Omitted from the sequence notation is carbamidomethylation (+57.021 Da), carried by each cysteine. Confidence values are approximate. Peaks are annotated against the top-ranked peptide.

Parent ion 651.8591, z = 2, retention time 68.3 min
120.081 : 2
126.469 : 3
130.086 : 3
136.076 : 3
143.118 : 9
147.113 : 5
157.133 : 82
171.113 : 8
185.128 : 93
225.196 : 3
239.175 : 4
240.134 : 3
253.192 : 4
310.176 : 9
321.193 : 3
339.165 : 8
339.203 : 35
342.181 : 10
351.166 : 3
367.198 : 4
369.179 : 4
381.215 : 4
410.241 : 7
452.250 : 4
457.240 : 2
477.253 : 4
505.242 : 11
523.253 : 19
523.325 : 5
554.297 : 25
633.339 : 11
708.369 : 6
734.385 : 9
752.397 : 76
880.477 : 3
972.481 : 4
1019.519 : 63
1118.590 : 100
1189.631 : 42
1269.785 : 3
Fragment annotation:
imm F	120.081
y(1)-NH3	130.086
imm Y	136.076
int(AV-CO)	143.118
y(1)	147.113
a(2)	157.133
int(AV)	171.113
b(2)	185.128
y(2)	310.176
int(PPF)	342.181
int(VN[Ammonia-loss]GI)	367.198
int(N[Ammonia-loss]GIT)	369.179
b(4)	381.215
y(3)	457.240
int(PPFY)	505.242
y(4)	554.297
y(6)-H2O	734.385
y(6)	752.397
y(9)	1019.519
y(10)	1118.590
y(11)	1189.631
Ranking: {"IAVN[Ammonia-loss]GITPPFYK": 0.75}

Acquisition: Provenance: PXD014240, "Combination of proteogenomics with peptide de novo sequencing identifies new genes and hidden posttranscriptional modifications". The sample material stems from Sordaria macrospora. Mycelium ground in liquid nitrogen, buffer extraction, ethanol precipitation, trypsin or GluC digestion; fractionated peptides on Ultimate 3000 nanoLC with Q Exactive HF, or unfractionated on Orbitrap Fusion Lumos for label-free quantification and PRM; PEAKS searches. Sample conditions: strain: R19027 (wild type); genotype: wild type; genome: PRJNA391581; material: mycelium; time: 7 days; medium: BMM liquid medium; method: trypsin digestion, pH 8. The protein sample was treated with trypsin for digestion.